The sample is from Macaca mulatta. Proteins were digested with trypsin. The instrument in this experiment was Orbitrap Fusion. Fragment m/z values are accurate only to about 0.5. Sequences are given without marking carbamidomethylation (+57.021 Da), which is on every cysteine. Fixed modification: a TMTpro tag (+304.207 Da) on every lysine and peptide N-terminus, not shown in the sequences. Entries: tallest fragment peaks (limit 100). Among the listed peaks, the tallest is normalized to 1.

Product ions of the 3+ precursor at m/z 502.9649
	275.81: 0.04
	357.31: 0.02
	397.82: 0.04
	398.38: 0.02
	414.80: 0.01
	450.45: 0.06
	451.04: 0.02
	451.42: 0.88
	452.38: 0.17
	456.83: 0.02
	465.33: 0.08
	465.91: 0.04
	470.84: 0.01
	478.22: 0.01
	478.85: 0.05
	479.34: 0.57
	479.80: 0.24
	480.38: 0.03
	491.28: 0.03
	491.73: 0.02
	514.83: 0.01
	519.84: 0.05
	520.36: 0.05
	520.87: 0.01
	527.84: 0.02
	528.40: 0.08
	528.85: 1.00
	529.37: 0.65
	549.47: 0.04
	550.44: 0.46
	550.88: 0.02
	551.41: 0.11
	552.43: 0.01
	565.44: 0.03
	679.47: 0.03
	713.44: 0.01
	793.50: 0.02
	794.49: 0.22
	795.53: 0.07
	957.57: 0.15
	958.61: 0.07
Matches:
#1 FINDYVK - 0.99
PTMs: only the fixed ones
Formula: C59[13C]14H113N11[15N]4O18
Intensity explained: 49%
Backbone bonds with an ion: 6 of 6
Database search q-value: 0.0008
Precursor neutral mass: 1505.873 Da
Order taken from the database: none
Annotation: 451.42 -> y1; 550.44 -> y2; 275.81 -> y2++; 357.31 -> y3++; 528.40 -> y6++; 565.44 -> b2; 679.47 -> b3; 794.49 -> b4; 397.82 -> b4++; 957.57 -> b5; 479.34 -> b5++; 795.53 -> b4 M+1; 958.61 -> b5 M+1